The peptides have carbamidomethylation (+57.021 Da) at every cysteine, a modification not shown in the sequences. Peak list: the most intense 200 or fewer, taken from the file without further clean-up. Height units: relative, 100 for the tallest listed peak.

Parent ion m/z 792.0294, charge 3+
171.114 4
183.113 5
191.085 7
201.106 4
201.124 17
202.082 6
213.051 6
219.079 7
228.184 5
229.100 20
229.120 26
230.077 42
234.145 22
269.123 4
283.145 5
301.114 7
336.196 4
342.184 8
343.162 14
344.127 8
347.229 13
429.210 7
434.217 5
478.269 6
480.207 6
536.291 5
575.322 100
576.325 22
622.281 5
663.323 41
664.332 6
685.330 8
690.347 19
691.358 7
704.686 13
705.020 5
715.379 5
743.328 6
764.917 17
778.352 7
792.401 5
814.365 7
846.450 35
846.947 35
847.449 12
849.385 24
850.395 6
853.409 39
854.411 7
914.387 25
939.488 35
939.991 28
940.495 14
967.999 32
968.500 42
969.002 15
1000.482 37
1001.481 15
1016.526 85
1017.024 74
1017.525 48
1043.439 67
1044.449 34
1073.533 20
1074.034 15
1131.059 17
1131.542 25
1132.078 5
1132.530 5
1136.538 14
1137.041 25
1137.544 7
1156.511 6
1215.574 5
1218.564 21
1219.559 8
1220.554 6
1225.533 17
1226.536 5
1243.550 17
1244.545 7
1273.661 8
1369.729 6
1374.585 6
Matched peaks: y2 +SK at 234.145; y3 +I at 347.229; y4 +M at 478.269; y5 +P at 575.322; y6 +D at 690.347; y7 +Y at 853.409; y8 +F at 1000.482; y10 +SM at 1218.564; b2 +ND at 230.077; b3 +A at 301.114; b9 at 914.387; b10 +E at 1043.439; b11 +I at 1156.511; b12 +S at 1243.550; b12++ at 622.281; b13 +M at 1374.585; b2-NH3 at 213.051; b12-H2O at 1225.533; a2 at 202.082; internal-IS-H2O at 183.113; internal-SM-CO at 191.085; internal-PM-CO at 201.106; internal-IS at 201.124; internal-SM at 219.079; internal-PM at 229.100; internal-PMI at 342.184; internal-DPM at 344.127; y5 isotope at 576.325; y7 isotope at 854.411; y8 isotope at 1001.481; b10 isotope at 1044.449; y10 isotope at 1219.559; y10 2nd isotope at 1220.554; b12-H2O isotope at 1226.536; b12 isotope at 1244.545
Proposed sequence: NDAGVREGDEISMFYDPMISK (confident)
Calculated mass: 2373.0617 Da | Mass error: +2.0 ppm | Explained intensity: 43% | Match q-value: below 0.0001
Probable co-eluting peptide: LDNPGWYVRPTLIADTQAGMR [z=3] - b2 at 229.120; b3 at 343.162; y4 at 434.217; y6 at 663.323; y7 at 778.352; y8 at 849.385; y12 at 1273.661

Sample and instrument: In terms of species, the sample is from Caulobacter vibrioides. The sample: strain: NA1000 derivative; material: cells; extract: anti-FLAG co-immunoprecipitation after formaldehyde crosslinking. Proteins were cut into peptides with trypsin. Fragmentation by HCD; spectra measured on Q Exactive Plus.